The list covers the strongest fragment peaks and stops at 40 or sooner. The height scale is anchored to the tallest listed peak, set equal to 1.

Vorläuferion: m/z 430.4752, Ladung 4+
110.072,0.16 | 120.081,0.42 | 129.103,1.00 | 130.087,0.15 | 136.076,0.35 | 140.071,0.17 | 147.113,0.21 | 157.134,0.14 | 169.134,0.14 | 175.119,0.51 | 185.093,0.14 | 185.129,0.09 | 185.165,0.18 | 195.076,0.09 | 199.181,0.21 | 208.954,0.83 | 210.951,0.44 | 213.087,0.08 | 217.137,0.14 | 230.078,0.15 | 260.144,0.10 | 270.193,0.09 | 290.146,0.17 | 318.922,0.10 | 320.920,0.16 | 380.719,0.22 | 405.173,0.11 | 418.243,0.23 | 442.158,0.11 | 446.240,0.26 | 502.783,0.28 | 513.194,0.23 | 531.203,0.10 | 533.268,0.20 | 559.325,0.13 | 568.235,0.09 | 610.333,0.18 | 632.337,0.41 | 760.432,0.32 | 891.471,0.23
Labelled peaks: {"y1 +R": 175.119, "y2 +D": 290.146, "y3 +K": 418.243, "y4 +D": 533.268, "y5 +V": 632.337, "y6 +K": 760.432, "y6^2": 380.719, "y7 +M": 891.471, "y7^2": 446.240, "y8^2 +I": 502.783, "y9^2 +I": 559.325, "b5": 531.203, "b2-H2O": 213.087, "b4-H2O": 442.158, "b5-H2O": 513.194}
First choice: ETDNAAIIMKVDKDR (firm)
Elemental formula: C71H123N21O26S
Calculated monoisotopic mass: 1717.8669 Da
Protein: Glia maturation factor gamma (GMFG, O60234)
Protein positions: 26-40
Organism: Homo sapiens
Order not shown by the fragments: E1-A5

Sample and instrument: Biological source: Homo sapiens. Sample details: material: peripheral blood mononuclear cells; treatment: untreated control; extract: cytoplasmic proteins; method: LC-MS/MS, Q Exactive. The enzyme used for digestion was trypsin. Fragmented using HCD.